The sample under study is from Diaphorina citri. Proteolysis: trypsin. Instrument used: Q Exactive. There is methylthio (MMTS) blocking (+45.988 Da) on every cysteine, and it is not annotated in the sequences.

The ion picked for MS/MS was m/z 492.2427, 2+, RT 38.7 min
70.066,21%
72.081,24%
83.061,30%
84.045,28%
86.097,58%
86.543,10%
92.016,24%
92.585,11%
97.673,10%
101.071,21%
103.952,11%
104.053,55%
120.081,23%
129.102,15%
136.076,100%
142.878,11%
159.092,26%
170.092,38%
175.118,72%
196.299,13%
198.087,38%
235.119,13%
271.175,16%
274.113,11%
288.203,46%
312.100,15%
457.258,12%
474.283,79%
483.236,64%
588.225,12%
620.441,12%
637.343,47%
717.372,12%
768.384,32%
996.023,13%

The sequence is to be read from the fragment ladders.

The precursor ion at m/z 492.2427 carries charge 2+, so its neutral mass is 982.471 Da.

y fragments, read from the C-terminus, starting with one water and one proton (19.018):
y1 175.118: +156.100 = R
y2 288.203: +113.085 = L/I
y3 474.283: +186.080 = W
y4 637.343: +163.060 = Y
y5 768.384: +131.041 = M
Delta mass, final y ion to intact peptide (MH+): 215.09 = a gap that fits N + T, or Q + S (order open)

Partial sequence: [215.09]MYWLR. L = Leu or Ile.

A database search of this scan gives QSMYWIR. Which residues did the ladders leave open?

215.09: QS, 215.091 by calculation
The peptide's calculated mass is 982.469 Da.

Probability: 99%
Ion assignments:
| m/z | ion |
|---|---|
| 84.045 | imm. Q-NH3 |
| 86.097 | imm. L/I |
| 101.071 | a1 |
| 104.053 | imm. M |
| 136.076 | imm. Y |
| 159.092 | imm. W |
| 175.118 | y1 |
| 198.087 | b2-H2O |
| 271.175 | y2-NH3 |
| 288.203 | y2 |
| 457.258 | y3-NH3 |
| 474.283 | y3 |
| 483.236 | prec-H2O(2+) |
| 637.343 | y4 |
| 768.384 | y5 |